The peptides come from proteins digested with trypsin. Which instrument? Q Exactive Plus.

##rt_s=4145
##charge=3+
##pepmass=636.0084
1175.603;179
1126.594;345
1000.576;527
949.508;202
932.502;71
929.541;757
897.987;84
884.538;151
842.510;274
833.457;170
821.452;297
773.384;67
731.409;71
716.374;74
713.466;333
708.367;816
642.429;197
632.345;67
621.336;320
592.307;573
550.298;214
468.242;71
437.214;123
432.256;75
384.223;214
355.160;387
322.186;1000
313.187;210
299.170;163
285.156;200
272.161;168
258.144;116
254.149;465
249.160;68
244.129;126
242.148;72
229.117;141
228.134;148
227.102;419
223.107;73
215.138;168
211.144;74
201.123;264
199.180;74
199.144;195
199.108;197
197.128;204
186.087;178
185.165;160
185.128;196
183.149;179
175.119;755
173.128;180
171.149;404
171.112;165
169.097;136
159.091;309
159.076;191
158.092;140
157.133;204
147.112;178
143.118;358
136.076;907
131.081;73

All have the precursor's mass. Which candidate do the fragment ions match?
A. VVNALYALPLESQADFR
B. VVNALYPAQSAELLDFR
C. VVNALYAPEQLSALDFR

Which one? C, VVNALYAPEQLSALDFR.

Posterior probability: 0.99
Interpreted peaks: Imm-Y 136.076; y1-NH3 158.092; a2 171.149; y1 175.119; b2 199.144; int. LSA-H2O 254.149; int. LSA 272.161; int. VNA 285.156; int. NAL 299.170; b3 313.187; y2 322.186; int. PEQ 355.160; b4 384.223; y3 437.214; int. PEQL 468.242; y4 550.298; y5 621.336; y6 708.367; b7 731.409; y7 821.452; y8 949.508; y10 1175.603